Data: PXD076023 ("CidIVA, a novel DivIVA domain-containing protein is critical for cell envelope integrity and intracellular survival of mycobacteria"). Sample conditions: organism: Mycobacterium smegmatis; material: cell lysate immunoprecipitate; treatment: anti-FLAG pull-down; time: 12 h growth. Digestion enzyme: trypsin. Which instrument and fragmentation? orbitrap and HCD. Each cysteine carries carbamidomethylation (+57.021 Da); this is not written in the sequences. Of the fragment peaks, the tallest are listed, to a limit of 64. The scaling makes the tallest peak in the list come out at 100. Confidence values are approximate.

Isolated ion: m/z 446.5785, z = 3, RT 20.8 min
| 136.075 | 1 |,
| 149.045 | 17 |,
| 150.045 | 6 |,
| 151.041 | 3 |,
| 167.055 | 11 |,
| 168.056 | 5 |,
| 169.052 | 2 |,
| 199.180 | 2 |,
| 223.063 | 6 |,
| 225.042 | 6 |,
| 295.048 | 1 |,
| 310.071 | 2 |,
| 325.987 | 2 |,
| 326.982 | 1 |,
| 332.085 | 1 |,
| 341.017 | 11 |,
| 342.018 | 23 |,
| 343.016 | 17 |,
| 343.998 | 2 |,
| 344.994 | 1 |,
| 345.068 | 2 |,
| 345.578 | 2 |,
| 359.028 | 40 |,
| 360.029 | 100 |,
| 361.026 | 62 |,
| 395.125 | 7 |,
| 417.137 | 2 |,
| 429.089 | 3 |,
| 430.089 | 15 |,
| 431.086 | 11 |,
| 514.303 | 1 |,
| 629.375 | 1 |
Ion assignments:
  199.18 a2
  136.08 imm. Y
Best hit: LLAQGHDPYPVK
Probability: 0.60
Lower-ranked matches: anything else 0.40
Neutral mass: 1336.714 Da